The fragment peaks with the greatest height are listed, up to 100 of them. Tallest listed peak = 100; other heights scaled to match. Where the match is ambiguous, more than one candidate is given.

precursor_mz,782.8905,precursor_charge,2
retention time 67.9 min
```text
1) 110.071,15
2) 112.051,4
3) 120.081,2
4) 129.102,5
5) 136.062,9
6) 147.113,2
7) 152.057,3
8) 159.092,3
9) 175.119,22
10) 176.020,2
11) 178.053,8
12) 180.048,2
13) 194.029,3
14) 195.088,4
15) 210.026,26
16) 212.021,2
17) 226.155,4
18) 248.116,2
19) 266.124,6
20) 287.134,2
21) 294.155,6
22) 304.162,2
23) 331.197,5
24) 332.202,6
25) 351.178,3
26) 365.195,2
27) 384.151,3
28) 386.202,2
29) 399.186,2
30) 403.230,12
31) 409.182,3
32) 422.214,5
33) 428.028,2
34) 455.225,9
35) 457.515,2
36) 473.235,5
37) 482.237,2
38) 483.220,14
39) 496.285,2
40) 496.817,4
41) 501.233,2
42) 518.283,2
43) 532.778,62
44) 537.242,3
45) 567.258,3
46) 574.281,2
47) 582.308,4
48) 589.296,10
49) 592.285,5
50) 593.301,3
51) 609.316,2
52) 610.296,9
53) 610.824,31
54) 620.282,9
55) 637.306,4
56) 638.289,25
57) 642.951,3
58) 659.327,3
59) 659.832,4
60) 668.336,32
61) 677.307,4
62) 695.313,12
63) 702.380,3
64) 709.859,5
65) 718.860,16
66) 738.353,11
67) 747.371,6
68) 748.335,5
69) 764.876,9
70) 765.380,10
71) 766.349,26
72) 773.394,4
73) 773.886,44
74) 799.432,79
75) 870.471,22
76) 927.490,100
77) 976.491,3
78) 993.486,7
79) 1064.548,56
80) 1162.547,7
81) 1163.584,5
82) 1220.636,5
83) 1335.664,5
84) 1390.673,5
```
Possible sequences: {"AGTN[Deamidated]GVHGAPLGEVER": "99%"}
Modified residues: deamidation on N4; Formula: C65H105N21O24; Explained intensity: 80%; Cleavages seen: 14 of 15; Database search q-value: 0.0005; Source protein: Transketolase (tkt, P66962); Position in protein: 255-270; Order not shown by the fragments: G12-E13
Peaks accounted for:
110.071	imm H
175.119	y1
195.088	int(HG)
266.124	int(HGA)
287.134	y2-17
294.155	int(GVH)
304.162	y2
351.178	int(GVHG)
365.195	int(VHGA)
384.151	b5-18
386.202	y3-17
403.230	y3
409.182	int(N[Deamidated]GVH)
473.235	a6
483.220	b6-18
501.233	b6
532.778	y10^2
582.308	y11^2
589.296	y5
610.296	a7
610.824	y12^2
620.282	b7-18
638.289	b7
659.327	y13-18^2
659.832	y13-18^2 isotope
668.336	y13^2
677.307	b8-18
695.313	b8
702.380	y6
709.859	y14-18^2
718.860	y14^2
738.353	a9
747.371	y15^2
748.335	b9-18
766.349	b9
773.886	prec-18^2
799.432	y7
870.471	y8
927.490	y9
976.491	b11
1064.548	y10
1162.547	b13
1220.636	y12
1335.664	y13
1390.673	b15

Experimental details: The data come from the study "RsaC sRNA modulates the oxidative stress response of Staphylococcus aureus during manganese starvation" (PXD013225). Sample species: Staphylococcus aureus. Experimental condition: material: cytoplasmic proteins; method: label-free nanoLC-MS/MS. Enzyme used for proteolysis: trypsin.